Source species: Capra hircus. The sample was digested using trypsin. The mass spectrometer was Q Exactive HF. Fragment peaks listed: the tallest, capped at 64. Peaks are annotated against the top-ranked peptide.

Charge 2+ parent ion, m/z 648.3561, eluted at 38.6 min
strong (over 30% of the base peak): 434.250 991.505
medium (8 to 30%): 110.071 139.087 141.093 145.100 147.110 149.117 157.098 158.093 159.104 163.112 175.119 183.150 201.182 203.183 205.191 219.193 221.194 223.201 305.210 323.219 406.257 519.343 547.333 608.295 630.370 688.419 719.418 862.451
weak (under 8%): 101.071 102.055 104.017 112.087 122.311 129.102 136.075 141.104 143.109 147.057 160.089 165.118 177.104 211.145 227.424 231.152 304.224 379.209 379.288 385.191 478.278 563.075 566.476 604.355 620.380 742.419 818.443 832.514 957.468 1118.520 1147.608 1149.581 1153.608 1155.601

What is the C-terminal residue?
It is arginine (R).

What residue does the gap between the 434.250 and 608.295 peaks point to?
The spacing of 174.045 matches cysteine (C) with propionamide, whose residue mass is 174.046.

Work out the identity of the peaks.
175.119 y1 +R | 379.209 y3 +GF | 478.278 y4 +V | 688.419 y6 +PI | 862.451 y7 +C[Propionamide] | 434.250 b1 +[iTRAQ8plex]-E | 608.295 b2 +C[Propionamide] | 818.443 b4 +PI | 158.093 y1-NH3 | 406.257 a1 | 385.191 int(C[Propionamide]PI) | 102.055 Imm-E | 112.087 Imm-R-NH3

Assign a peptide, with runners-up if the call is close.
[iTRAQ8plex]-EC[Propionamide]PIVGFR [90%]

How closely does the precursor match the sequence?
The computed m/z is 648.3578; the error is therefore -2.6 ppm.

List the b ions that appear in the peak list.
b1, b2 and b4.

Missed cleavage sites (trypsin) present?
Zero.

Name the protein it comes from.
Utrophin (UTRN, A0A452DQU9), residues 3066 to 3073 (shared; other genes: 10).